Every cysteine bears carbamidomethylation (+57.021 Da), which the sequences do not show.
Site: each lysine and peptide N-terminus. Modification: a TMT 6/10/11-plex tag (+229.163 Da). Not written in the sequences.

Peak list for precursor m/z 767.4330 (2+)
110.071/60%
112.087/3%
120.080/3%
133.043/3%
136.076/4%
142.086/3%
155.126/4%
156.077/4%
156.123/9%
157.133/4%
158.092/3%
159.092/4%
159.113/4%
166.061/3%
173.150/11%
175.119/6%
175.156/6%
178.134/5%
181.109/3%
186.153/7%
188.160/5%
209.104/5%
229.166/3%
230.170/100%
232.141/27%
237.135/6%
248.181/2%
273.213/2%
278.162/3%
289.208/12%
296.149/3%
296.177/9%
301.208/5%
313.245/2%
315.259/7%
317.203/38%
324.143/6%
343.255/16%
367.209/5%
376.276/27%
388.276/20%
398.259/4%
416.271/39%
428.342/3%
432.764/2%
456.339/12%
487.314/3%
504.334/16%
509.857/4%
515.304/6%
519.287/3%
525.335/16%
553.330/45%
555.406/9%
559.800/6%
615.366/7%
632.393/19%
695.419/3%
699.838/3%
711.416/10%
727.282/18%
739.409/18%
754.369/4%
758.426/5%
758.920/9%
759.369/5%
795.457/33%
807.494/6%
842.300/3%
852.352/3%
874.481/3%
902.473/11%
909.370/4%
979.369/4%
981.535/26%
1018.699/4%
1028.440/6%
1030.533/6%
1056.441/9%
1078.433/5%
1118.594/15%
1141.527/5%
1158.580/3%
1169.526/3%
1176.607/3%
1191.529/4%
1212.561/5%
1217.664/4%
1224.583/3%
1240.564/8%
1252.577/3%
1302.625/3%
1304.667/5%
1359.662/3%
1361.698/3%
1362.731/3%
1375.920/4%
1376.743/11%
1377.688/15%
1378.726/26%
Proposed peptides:
* SVHWYQQK - near certain
PTMs: only the fixed ones
Calculated mass: 1532.8505 Da
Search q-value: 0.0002
Observed mass: 1532.851 Da
Annotated peaks: 110.07 immonium H | 136.08 immonium Y | 159.09 immonium W | 230.17 whole tag | 237.14 internal-VH | 289.21 a1+ | 296.15 internal-HW-CO | 317.20 b1+ | 324.14 internal-HW | 376.28 y1+ | 388.28 a2+ | 398.26 b2-H2O+ | 416.27 b2+ | 504.33 y2+ | 525.34 a3+ | 553.33 b3+ | 559.80 y6++ | 615.37 y3-NH3+ | 632.39 y3+ | 711.42 a4+ | 739.41 b4+ | 758.43 prec-H2O++ | 758.92 prec-NH3++ | 795.46 y4+ | 874.48 a5+ | 902.47 b5+ | 981.54 y5+ | 1030.53 b6+ | 1118.59 y6+ | 1158.58 b7+ | 1217.66 y7+

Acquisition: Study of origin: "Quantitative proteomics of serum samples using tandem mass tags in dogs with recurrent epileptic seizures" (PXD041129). Material from Canis lupus was analysed. Experimental condition: material: serum. The protein sample was treated with trypsin for digestion. Acquisition instrument: Q Exactive.